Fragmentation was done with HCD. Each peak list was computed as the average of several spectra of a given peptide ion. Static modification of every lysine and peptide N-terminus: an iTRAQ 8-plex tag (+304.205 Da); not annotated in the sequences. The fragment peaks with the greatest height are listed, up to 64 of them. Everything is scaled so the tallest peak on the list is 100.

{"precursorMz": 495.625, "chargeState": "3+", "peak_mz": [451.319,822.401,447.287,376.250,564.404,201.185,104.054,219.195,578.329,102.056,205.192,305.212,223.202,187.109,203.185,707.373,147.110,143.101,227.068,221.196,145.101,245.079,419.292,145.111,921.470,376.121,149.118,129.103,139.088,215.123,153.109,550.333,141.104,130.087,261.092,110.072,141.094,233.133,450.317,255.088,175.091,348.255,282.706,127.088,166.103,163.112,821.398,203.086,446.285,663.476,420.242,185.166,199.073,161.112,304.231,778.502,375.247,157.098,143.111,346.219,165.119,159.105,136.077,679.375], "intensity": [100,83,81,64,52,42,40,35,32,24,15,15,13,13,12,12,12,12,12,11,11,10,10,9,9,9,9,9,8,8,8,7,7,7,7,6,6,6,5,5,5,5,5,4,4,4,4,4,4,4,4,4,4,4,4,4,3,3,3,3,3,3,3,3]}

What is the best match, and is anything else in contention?
AAMEDVLK (prob. 99%)

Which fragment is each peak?
- immonium E, 102.06
- immonium M, 104.05
- int. AM-CO, 175.09
- int. AM, 203.09
- int. ED-H2O, 227.07
- int. ED, 245.08
- int. ME, 261.09
- y2++, 282.71
- intact tag, 305.21
- a1, 348.26
- int. MED, 376.12
- b1, 376.25
- a2, 419.29
- b2, 447.29
- y1, 451.32
- a3, 550.33
- y2, 564.40
- b3, 578.33
- y3, 663.48
- a4, 679.38
- b4, 707.37
- y4, 778.50
- b5, 822.40
- b6, 921.47

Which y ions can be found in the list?
y1, y2, y3 and y4.

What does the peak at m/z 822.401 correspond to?
The ion b5 gives the peak at m/z 822.401; it corresponds to the first 5 residues (AAMED), charge 1+.

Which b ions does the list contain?
b1, b2, b3, b4, b5 and b6.